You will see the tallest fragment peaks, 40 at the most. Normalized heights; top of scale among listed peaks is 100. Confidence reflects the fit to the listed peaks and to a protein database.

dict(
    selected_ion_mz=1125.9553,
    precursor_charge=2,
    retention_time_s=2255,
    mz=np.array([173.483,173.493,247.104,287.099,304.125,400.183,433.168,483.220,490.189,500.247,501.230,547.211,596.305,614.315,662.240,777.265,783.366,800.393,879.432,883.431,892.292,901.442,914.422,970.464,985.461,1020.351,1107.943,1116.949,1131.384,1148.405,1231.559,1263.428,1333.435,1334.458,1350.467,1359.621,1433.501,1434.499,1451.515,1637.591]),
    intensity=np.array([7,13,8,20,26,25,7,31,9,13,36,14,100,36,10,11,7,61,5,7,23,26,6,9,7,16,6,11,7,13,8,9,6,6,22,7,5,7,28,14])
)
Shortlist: {"(+57.02)-DNLTLWTSDQQDDDGGEGNN": "60%", "D(+57.02)NLTLWTSDQQDDDGGEGNN": "5%"}
Peak identities (first sequence):
m/z 247.104: y2+
m/z 287.099: b2+
m/z 304.125: y3+
m/z 400.183: b3+
m/z 433.168: y4+
m/z 483.220: b4-H2O+
m/z 490.189: y5+
m/z 501.230: b4+
m/z 547.211: y6+
m/z 596.305: b5-H2O+
m/z 614.315: b5+
m/z 662.240: y7+
m/z 777.265: y8+
m/z 783.366: b6-NH3+
m/z 800.393: b6+
m/z 883.431: b7-H2O+
m/z 892.292: y9+
m/z 901.442: b7+
m/z 970.464: b8-H2O+
m/z 1020.351: y10+
m/z 1116.949: precursor-H2O++
m/z 1131.384: y11-NH3+
m/z 1148.405: y11+
m/z 1231.559: b10+
m/z 1263.428: y12+
m/z 1333.435: y13-NH3+
m/z 1350.467: y13+
m/z 1359.621: b11+
m/z 1433.501: y14-H2O+
m/z 1434.499: y14-NH3+
m/z 1451.515: y14+
m/z 1637.591: y15+

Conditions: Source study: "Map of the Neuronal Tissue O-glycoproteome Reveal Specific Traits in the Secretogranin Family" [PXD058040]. Material from Homo sapiens was analysed. The protease used was trypsin. Which instrument and fragmentation? Orbitrap Fusion and HCD.